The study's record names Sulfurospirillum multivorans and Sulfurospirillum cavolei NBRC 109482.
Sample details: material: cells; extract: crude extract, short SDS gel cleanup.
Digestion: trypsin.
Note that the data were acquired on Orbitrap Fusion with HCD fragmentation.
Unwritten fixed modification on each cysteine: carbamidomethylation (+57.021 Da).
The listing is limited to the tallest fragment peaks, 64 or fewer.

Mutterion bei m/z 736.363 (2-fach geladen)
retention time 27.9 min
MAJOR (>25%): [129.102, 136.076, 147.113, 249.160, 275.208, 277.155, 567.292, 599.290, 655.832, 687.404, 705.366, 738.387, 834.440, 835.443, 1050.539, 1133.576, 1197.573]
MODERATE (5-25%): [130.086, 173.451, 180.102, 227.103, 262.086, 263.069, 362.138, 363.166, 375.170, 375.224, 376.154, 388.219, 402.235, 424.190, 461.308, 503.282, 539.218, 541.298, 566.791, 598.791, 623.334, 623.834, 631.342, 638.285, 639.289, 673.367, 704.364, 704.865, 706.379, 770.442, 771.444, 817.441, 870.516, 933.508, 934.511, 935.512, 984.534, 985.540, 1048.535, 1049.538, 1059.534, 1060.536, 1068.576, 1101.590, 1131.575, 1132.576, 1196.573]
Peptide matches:
1. YLM[Oxidation]DVM[Oxidation]PESVKK: 0.99
Mods: oxidation on M3 and oxidation on M6
Molecular formula: C64H106N14O21S2
Share of listed intensity explained: 41%
Cleavages seen: 8 of 11
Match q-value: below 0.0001
Source protein: Pyruvate-ferredoxin/flavodoxin oxidoreductase (por, A0AA86AQI5)
Protein's organism: Sulfurospirillum multivorans
Observed mass: 1470.711 Da
Order not shown by the fragments: Y1-L2, P7-E8, S9-V10
Assignments:
- y1-H2O, 129.10
- y1-NH3, 130.09
- imm Y, 136.08
- y1, 147.11
- a2, 249.16
- y2, 275.21
- b2, 277.16
- int M[Oxidation]DV, 362.14
- int LM[Oxidation]D, 376.15
- b3, 424.19
- y4, 461.31
- b4, 539.22
- int PESVK, 541.30
- b5, 638.29
- y6, 687.40
- parent-CH4SO++, 704.36
- y7-CH4SO, 770.44
- y7, 834.44
- y8, 933.51
- y9-CH4SO, 984.53
- y9, 1048.54
- y10-CH4SO, 1131.58